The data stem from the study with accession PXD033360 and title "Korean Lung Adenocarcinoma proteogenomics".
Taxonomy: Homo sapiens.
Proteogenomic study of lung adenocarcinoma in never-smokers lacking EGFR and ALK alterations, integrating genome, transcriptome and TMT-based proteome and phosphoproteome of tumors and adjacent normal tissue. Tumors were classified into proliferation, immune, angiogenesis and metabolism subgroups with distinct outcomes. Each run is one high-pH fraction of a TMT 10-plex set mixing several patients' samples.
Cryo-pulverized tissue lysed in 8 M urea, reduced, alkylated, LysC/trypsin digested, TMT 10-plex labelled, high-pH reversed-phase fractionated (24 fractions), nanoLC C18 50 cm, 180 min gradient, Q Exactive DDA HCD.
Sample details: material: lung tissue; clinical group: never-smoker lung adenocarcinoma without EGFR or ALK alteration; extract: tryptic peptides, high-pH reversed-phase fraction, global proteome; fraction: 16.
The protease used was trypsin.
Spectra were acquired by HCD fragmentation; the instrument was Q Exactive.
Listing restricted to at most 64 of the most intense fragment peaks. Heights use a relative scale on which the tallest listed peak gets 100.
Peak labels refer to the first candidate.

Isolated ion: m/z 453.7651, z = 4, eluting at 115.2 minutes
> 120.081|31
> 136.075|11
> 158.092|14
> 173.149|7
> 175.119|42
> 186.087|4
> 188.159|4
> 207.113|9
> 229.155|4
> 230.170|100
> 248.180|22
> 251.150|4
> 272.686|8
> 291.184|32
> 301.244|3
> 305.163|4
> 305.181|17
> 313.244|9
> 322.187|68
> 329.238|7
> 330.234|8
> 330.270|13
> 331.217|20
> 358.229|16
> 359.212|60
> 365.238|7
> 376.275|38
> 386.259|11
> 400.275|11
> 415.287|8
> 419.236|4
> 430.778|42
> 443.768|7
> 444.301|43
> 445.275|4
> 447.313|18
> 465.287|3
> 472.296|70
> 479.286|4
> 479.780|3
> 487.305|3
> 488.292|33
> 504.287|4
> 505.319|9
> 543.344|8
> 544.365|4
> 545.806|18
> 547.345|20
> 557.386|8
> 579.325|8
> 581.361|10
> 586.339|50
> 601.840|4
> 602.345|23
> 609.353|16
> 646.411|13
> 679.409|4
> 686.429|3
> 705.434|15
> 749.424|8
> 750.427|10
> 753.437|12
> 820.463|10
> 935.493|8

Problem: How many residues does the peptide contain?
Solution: Its length is 11 residues.

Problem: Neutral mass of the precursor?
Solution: Multiplying (m/z − 1.00728) by 4 gives a neutral mass of 1811.031 Da.

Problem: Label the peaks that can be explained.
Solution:
* 175.119 = y1
* 430.778 = y5++
* 488.292 = y6++
* 545.806 = y7++
* 602.345 = y8++
* 359.212 = b1
* 472.296 = b2
* 609.353 = b3
* 305.181 = b3++
* 419.236 = b5++
* 158.092 = y1-NH3
* 479.286 = y6-H2O++
* 479.780 = y6-NH3++
* 331.217 = a1
* 444.301 = a2
* 581.361 = a3
* 230.170 = intact tag

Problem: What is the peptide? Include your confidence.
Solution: {"[+229.1629]-ELHLDN[+0.9840]NK[+229.1629]LTR": "high"}

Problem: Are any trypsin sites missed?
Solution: 1, C-terminal to K8.

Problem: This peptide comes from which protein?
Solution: Decorin (DCN, P07585), residues 273 to 283.